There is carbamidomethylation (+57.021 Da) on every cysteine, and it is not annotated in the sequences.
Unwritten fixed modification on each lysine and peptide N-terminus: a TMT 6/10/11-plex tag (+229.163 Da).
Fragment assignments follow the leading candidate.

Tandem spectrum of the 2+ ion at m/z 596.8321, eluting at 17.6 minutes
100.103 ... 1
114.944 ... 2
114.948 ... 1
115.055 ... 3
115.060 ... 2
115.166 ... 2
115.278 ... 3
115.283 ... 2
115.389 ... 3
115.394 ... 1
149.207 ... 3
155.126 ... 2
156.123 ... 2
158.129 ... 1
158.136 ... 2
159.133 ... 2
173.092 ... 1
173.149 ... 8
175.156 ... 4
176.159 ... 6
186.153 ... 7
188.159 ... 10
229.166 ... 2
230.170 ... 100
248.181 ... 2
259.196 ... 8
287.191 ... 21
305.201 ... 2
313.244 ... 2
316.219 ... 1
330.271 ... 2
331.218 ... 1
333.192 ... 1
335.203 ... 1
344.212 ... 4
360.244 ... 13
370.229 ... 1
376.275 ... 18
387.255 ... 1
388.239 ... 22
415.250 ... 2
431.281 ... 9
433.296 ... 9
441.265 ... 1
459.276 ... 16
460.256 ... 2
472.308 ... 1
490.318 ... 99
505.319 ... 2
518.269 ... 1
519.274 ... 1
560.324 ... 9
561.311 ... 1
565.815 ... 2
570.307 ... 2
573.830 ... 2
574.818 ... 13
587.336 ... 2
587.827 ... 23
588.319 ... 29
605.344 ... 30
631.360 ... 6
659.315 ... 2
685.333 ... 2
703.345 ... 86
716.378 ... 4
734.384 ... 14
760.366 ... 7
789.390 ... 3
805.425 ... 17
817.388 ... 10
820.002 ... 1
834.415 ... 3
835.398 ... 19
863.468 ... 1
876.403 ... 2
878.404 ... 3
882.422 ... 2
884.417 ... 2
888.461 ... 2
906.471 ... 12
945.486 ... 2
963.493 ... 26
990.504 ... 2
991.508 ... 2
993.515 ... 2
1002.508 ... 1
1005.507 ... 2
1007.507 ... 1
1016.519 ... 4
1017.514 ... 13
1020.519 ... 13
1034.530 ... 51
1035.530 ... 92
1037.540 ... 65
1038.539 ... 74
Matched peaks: 230.17 cleaved tag, 490.32 y3, 703.35 b5, 605.34 y4, 588.32 b4, 587.83 p-H2O++, 388.24 b2, 287.19 b1, 376.28 y1, 805.43 y6, 459.28 b3, 734.38 y5, 360.24 a2, 906.47 y7, 817.39 b7, 560.32 a4, 431.28 a3, 433.30 y2, 259.20 a1, 760.37 b6, 716.38 y5-H2O, 789.39 a7, 685.33 b5-H2O, 587.34 y4-H2O, 570.31 b4-H2O, 888.46 y7-H2O, 370.23 b2-H2O, 472.31 y3-H2O, 441.27 b3-H2O, 173.09 internal TA
Possible identities:
1) GTAEDGGK [secure]
Theoretical neutral mass: 1191.6501 Da
Mass error: -0.4 ppm
Explained intensity: 53%
Backbone bonds with an ion: 7 of 7
Organism: Rattus norvegicus
Observed mass: 1191.650 Da

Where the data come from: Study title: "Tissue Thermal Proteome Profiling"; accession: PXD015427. This sample is of Rattus norvegicus origin. Digestion of the proteins employed trypsin. Which instrument and fragmentation? Q Exactive and HCD.